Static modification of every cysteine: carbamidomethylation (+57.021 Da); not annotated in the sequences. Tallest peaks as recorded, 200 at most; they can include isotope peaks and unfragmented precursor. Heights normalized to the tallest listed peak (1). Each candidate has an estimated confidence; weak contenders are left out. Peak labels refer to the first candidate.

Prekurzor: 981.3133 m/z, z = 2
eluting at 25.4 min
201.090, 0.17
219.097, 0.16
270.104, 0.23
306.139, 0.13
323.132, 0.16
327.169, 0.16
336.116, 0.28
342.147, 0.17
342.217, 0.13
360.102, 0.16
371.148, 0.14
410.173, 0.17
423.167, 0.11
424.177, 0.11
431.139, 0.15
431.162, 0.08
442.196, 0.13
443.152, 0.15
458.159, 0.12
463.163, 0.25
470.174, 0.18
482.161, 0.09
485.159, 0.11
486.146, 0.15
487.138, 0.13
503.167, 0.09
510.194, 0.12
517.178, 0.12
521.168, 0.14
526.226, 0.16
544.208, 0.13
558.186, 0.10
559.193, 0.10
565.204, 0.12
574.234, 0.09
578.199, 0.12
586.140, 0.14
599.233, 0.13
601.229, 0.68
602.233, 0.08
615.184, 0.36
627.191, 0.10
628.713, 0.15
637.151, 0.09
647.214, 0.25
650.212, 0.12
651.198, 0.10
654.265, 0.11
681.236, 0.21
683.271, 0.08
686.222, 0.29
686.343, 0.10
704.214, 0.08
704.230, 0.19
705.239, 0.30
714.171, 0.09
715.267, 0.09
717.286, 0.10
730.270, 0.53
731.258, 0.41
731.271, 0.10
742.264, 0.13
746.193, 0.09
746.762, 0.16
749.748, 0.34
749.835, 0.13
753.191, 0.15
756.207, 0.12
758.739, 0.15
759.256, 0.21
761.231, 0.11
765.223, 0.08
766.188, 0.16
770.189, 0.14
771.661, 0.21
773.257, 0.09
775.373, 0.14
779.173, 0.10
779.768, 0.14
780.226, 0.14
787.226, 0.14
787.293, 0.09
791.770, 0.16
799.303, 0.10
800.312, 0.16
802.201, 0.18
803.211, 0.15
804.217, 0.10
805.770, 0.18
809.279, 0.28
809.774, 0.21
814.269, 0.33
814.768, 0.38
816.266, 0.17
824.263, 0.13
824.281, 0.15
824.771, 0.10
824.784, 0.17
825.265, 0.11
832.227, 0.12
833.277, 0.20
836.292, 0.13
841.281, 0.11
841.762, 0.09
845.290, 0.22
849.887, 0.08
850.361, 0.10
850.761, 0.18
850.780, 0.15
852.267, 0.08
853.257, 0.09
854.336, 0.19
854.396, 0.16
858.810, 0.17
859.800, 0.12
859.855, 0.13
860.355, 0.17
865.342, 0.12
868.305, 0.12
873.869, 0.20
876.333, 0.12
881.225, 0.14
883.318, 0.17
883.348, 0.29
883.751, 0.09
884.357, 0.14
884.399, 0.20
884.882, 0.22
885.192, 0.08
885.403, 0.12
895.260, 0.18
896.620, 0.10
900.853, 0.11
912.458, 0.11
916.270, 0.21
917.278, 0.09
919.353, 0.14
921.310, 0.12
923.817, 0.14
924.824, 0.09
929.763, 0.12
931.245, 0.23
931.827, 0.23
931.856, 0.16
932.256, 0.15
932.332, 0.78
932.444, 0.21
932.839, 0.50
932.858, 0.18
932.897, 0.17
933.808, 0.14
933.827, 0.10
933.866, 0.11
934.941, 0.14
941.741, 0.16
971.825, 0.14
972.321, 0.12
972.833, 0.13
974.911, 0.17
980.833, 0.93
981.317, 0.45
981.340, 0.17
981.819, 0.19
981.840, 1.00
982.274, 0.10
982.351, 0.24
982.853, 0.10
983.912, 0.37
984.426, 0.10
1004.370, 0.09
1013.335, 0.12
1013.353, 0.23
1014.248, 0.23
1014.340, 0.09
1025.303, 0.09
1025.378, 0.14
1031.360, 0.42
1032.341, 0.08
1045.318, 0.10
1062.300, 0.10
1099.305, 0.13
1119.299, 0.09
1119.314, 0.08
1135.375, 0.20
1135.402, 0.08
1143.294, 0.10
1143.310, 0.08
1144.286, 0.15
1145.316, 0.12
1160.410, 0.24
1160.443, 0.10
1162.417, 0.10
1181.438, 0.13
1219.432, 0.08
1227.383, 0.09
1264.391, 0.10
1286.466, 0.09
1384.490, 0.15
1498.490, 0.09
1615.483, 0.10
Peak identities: 219.097 y2 +AE, 463.163 y4 +DE, 578.199 y5 +D, 802.201 y7 +GS(ph), 931.245 y8 +E, 270.104 b3 +GPD, 601.229 b6 +EAM, 730.270 b7 +E, 845.290 b8 +D, 1031.360 b10 +GE, 1160.410 b11 +E, 201.090 y2-H2O, 647.214 y6-H3PO4, 704.230 y7-H3PO4, 833.277 y8-H3PO4, 1099.305 y10-H2O, 1013.353 b10-H2O, 932.332 p-H3PO4²⁺, 360.102 int. DDE, 431.139 int. EDGE, 544.208 int. PDEAM, 602.233 b6 13C, 731.271 b7 13C, 803.211 y7 13C, 804.217 y7 13C2, 932.256 y8 13C, 932.839 p-H3PO4²⁺ 13C
Suggested sequence: GPDEAMEDGEEGS(ph)DDEAE
Estimated confidence: 99%
Elemental formula: C71H105N18O43PS | Calculated monoisotopic mass: 1960.6041 Da | Backbone bonds with an ion: 9 of 17 | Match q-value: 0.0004 | Organism: Homo sapiens | Precursor neutral mass: 1960.612 Da | Stretches of unproven order: G1-D3, E4-M6, G9-E10, G12-S13, D15-E16, A17-E18

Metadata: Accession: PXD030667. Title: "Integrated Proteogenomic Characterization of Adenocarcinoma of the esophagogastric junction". The analysed material came from Homo sapiens. Digest: trypsin. MS/MS acquired on autoflex.